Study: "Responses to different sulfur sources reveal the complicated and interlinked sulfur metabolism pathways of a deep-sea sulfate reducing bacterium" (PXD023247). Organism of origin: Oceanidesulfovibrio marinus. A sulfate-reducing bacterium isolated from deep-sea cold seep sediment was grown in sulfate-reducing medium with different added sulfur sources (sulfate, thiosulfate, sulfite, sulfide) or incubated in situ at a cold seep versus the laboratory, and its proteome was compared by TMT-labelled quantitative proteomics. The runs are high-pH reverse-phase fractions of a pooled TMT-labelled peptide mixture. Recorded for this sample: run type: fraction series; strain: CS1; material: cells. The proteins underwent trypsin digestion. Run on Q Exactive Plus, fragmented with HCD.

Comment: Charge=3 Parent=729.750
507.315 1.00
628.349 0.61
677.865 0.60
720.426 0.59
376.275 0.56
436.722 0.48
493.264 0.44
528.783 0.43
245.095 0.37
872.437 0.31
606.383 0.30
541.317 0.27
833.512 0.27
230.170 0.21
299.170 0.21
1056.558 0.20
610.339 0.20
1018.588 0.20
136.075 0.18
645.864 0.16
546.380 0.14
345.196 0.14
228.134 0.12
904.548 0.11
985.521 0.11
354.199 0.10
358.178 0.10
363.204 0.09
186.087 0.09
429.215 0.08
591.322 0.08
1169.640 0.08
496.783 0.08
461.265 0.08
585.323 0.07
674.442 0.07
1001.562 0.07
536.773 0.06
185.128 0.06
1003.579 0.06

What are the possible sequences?
(+229.16)-DPVSPM(+15.99)LAINALNVMK(+229.16)
Assignment confidence: 0.99
Alternative assignments: nothing close

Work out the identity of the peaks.
- 185.128: int(LA)
- 186.087: int(NA)
- 228.134: int(IN)
- 230.170: whole tag
- 245.095: int(PM(+15.99))
- 299.170: int(AIN)
- 345.196: b1
- 358.178: int(PM(+15.99)L)
- 376.275: y1
- 429.215: int(PM(+15.99)LA)
- 507.315: y2
- 541.317: b3
- 606.383: y3
- 610.339: b4-H2O
- 628.349: b4
- 720.426: y4
- 833.512: y5
- 872.437: b6
- 904.548: y6
- 985.521: b7
- 1001.562: y7-NH3
- 1018.588: y7
- 1056.558: b8
- 1169.640: b9

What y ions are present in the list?
y1, y2, y3, y4, y5, y6 and y7.